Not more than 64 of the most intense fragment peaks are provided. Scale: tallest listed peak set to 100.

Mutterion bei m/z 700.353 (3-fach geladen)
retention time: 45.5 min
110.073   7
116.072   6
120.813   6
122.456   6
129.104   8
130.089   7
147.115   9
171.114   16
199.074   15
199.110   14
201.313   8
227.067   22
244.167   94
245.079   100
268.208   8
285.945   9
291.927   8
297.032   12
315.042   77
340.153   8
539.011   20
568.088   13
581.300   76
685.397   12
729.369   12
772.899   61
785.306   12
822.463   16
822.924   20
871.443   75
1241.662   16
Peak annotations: 110.073 [imm. H], 129.104 [y1-18], 130.089 [y1-17], 147.115 [y1], 171.114 [internal-GL], 199.110 [internal-PT], 227.067 [b2-18], 244.167 [y2], 245.079 [b2], 340.153 [b3-18], 581.300 [y16^3], 685.397 [y6], 822.463 [y7], 822.924 [y15^2], 871.443 [y16^2]
Rank 1: EDLPTSSETFGLHVENVPK
P(correct): 0.90
Competing matches: none found
Modified residues: none
Elemental formula: C92H143N23O33
Monoisotopic mass: 2098.0219 Da
Matched intensity: 63%
Backbone bonds with an ion: 7 of 18
From protein: PHD finger protein 20-like protein 1 (PHF20L1, A8MW92)
Position in protein: 231-249
Species: Homo sapiens
Neutral mass: 2098.037 Da

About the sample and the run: In terms of species, the sample is from Homo sapiens. The protease here was trypsin. Method used for fragmentation: HCD.